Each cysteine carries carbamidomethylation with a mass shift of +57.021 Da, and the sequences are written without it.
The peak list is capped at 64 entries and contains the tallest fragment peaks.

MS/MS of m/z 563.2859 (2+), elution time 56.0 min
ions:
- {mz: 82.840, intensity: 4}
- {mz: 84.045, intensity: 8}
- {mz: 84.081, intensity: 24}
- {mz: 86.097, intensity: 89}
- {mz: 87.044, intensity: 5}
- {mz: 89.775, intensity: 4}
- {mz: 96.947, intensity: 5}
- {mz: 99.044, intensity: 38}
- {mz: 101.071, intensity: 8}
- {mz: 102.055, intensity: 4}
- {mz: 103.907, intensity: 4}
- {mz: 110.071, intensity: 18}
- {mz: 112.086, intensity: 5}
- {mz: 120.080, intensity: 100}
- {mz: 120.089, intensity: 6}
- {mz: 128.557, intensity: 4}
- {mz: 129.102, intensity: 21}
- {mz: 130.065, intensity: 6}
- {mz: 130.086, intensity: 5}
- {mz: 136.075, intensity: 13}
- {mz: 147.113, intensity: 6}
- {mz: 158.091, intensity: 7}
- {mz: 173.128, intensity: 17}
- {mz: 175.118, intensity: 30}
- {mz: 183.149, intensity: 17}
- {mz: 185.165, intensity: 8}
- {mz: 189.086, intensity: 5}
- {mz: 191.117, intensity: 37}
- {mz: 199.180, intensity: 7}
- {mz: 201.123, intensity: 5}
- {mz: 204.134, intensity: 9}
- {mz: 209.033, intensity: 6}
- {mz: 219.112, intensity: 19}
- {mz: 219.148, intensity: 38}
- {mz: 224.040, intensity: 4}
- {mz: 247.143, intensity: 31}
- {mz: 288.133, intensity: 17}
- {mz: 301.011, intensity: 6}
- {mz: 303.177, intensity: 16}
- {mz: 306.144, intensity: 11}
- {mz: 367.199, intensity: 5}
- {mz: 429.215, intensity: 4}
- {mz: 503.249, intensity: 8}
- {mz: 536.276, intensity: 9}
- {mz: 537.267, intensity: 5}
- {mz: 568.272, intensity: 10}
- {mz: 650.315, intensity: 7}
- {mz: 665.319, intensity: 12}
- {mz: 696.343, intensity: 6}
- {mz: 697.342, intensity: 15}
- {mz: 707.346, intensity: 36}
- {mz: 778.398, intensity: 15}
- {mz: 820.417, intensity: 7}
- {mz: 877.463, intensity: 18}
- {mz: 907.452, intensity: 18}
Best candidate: AFSIGFAEQR
Conf.: very high
Other contenders: -
PTMs: none; Chemical formula: C51H76N14O15; Intensity explained: 53%; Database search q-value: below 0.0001; Protein's organism: Nitrospira moscoviensis; Observed mass: 1124.557 Da; Residues the ladder does not order: A1-F2, A7-E8
Matched peaks: 120.080 -> immonium F; 86.097 -> immonium L/I; 191.117 -> a2; 707.346 -> y6; 175.118 -> y1; 219.112 -> b2; 907.452 -> y8; 288.133 -> b3-H2O; 173.128 -> int. SI-CO; 303.177 -> y2; 306.144 -> b3; 101.071 -> immonium Q; 503.249 -> y4; 84.045 -> immonium E-H2O; 158.091 -> y1-NH3; 650.315 -> y5; 820.417 -> y7; 201.123 -> int. SI; 112.086 -> immonium R-NH3; 102.055 -> immonium E

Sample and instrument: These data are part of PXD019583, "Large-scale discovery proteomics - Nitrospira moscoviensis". Organism: Nitrospira moscoviensis. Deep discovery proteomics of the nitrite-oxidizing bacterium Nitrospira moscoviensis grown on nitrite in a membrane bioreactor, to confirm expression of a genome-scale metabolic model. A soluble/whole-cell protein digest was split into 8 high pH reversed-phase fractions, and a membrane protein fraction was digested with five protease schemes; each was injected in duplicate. Sample conditions: run type: fraction series; strain: M-1; genome: NZ_CP011801.1; material: cells; medium: NOB mineral salts medium with nitrite; setting: membrane bioreactor, steady state; extract: soluble protein fraction, high pH reversed-phase fractionated; fraction: high pH fraction 8. Digestion enzyme: trypsin. The mass spectrometer used for acquisition was Q Exactive.